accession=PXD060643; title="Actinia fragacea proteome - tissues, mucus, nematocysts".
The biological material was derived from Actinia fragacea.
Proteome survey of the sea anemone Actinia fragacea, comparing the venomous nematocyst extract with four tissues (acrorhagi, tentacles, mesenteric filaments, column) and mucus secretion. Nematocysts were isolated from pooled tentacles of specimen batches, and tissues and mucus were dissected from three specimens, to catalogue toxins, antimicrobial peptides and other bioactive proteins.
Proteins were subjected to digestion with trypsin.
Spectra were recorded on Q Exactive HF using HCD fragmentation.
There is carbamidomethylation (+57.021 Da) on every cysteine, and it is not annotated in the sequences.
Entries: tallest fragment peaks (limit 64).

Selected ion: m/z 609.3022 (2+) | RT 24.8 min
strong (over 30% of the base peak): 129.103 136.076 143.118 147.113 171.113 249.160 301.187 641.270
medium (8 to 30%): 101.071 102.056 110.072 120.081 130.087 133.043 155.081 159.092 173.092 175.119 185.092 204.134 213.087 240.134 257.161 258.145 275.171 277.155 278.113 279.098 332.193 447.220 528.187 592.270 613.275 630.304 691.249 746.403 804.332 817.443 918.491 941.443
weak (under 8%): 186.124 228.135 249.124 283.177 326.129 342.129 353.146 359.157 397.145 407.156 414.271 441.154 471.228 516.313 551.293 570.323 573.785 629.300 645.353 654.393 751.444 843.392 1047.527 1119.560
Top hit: LYSDGHMIPGK [99%]
Elemental formula: C54H84N14O16S; Monoisotopic mass: 1216.5910 Da; Share of listed intensity explained: 44%; Cleavages seen: 5 of 10; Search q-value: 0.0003; Precursor neutral mass: 1216.590 Da; Cleavage: one end was not made by the enzyme
Identified fragments: immonium H 110.072 | y1-H2O 129.103 | y1-NH3 130.087 | immonium Y 136.076 | y1 147.113 | y2-H2O 186.124 | y2 204.134 | a2 249.160 | b2 277.155 | y3-H2O 283.177 | y3 301.187 | internal GHM 326.129 | internal SDGH 397.145 | y4 414.271 | internal DGHM 441.154 | y9^2 471.228 | b7 804.332 | y9 941.443